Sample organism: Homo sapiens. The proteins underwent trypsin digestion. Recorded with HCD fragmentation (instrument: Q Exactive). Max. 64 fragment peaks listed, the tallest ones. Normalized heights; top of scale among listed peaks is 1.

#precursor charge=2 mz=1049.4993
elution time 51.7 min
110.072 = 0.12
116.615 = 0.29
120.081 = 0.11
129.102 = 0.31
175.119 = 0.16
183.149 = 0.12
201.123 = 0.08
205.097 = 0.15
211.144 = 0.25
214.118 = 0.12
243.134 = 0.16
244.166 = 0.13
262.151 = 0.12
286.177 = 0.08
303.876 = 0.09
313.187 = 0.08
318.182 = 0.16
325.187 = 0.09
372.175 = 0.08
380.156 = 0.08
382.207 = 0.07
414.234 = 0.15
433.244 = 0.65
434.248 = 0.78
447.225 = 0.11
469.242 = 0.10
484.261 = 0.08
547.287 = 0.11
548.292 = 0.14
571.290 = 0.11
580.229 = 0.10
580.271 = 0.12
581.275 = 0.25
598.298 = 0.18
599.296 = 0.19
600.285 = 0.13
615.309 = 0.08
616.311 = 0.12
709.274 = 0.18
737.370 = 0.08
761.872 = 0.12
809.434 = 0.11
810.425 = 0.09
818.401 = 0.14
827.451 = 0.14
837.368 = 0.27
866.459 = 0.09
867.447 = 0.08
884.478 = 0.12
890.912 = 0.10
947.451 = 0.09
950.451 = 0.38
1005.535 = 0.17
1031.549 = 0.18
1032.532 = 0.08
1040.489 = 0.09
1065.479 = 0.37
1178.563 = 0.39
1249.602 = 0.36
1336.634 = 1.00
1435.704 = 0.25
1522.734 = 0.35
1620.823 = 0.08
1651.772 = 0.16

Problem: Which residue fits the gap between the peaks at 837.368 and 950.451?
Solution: A difference of 113.083 is observed; it matches leucine or isoleucine (L/I), residue mass 113.084.

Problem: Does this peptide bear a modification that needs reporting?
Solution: Yes, specifically carbamidomethylation on C16.

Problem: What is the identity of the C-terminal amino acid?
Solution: It is arginine (R).

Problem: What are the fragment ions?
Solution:
ion	m/z
y1 +R	175.119
y4 +NC(+57.02)M	580.229
y5 +E	709.274
y6 +K	837.368
y7 +I	950.451
y8 +D	1065.479
y9 +L	1178.563
y10 +A	1249.602
y11 +S	1336.634
y12 +V	1435.704
y13 +S	1522.734
y13++	761.872
y14 +E	1651.772
y15++ +E	890.912
y16++ +L	947.451
b2 +GF	205.097
b3 +L	318.182
b4 +E	447.225
y9-NH3++	581.275
p-H2O++	1040.489
internal LE	243.134
internal LEE	372.175
imm. F	120.081

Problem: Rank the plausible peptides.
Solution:
1. GFLEESVSALDIKENC(+57.02)MR: 99%

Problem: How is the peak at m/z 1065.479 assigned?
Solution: The m/z 1065.479 peak is y8, meaning the last 8 residues (DIKENCMR), charge 1+.

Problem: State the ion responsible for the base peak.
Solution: Peak m/z 1336.634 -> y11: the last 11 residues (SALDIKENCMR), charge 1+.